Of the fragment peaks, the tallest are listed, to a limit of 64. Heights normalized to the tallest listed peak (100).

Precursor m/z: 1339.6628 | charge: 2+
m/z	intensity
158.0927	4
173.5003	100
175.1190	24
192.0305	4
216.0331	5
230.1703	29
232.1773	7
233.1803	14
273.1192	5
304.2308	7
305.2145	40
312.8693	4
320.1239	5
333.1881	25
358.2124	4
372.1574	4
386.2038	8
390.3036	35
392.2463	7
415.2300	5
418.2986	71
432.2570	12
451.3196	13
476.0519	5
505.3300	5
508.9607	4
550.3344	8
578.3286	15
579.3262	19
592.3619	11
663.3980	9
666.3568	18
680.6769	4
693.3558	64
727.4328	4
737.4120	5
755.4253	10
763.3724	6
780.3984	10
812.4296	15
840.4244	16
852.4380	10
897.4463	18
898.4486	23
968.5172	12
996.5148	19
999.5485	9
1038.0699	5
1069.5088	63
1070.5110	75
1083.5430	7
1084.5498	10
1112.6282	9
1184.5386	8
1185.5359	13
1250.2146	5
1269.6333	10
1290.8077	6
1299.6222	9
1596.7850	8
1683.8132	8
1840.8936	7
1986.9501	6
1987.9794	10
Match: (+304.21)-LC(+57.02)DFGVSGQLIDSMANSFVGTR [99%]
PTMs: a TMTpro tag on the N-terminus and carbamidomethylation on C2
Formula: C109[13C]7H185N29[15N]2O37S2
Explained intensity: 60%
Backbone bonds with an ion: 15 of 21
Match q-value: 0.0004
Measured neutral mass: 2677.311 Da
Identified fragments:
mz,ion
175.1190,y1
333.1881,y3
432.2570,y4
579.3262,y5
666.3568,y6
780.3984,y7
1069.5088,y10
1184.5386,y11
418.2986,b1
578.3286,b2
693.3558,b3
840.4244,b4
897.4463,b5
996.5148,b6
1083.5430,b7
158.0927,y1-17
415.2300,y4-17
763.3724,y7-17
390.3036,a1
550.3344,a2
812.4296,a4
968.5172,a6
273.1192,int SGQ
320.1239,int DFG
386.2038,int SGQL
305.2145,intact tag
1070.5110,y10+i

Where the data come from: Sample organism: Rattus norvegicus. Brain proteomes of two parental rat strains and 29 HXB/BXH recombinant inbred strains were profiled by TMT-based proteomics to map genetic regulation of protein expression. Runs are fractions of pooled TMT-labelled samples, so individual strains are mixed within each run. The sample: material: whole brain. The digesting enzyme was trypsin. Note that the data were acquired on Orbitrap Fusion with HCD fragmentation.